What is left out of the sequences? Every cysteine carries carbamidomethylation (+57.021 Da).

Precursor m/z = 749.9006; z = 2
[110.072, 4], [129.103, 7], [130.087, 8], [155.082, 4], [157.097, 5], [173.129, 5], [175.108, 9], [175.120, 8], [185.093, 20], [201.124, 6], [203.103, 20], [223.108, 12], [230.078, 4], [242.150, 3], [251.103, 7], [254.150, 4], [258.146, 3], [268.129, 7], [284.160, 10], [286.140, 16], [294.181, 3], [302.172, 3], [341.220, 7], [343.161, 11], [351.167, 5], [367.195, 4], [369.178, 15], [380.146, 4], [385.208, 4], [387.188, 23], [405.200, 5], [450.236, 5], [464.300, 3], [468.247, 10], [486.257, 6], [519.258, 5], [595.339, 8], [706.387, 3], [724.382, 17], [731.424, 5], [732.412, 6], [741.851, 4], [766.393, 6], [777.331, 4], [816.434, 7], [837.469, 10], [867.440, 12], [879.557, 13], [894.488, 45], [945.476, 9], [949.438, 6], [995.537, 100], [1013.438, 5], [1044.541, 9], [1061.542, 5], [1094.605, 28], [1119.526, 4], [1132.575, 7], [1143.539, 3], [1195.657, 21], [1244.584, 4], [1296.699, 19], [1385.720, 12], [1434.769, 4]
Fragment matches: 175.120: y1 +R, 1061.542: y9, 1132.575: y10 +A, 1385.720: y13 +PGV, 110.072: imm(H)
Peptide: IPGVASTETHIAFR
Match probability: 65%
Neutral mass: 1497.787 Da

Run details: Material from Streptomyces rimosus subsp. rimosus was analysed. Proteins were proteolysed with trypsin. Acquired on Q Exactive HF. Fragment m/z values are singly charged equivalents where a charge could be assigned, and as recorded otherwise.